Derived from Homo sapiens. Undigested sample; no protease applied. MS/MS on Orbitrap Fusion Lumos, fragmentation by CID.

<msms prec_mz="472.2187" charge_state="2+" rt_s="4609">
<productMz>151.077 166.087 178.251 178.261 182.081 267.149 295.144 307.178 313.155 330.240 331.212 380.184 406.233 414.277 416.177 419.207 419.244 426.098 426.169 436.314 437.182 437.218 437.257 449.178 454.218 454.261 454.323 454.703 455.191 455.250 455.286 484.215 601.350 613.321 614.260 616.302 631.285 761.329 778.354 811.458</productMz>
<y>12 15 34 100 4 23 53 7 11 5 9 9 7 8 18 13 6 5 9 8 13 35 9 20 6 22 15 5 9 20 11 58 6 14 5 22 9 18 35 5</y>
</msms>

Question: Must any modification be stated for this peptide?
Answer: No, none to report.

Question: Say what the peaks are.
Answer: 166.087 is y1, 295.144 is b4-H2O, 313.155 is b4, 484.215 is b6, 614.260 is b7-NH3, 631.285 is b7, 761.329 is b8-NH3, 778.354 is b8

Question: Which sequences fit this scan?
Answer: ASGPGNFFF (0.99)

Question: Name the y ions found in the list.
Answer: y1.

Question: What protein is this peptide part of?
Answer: DnaJ homolog subfamily C member 7 (DNAJC7, Q99615), residues 483 to 491.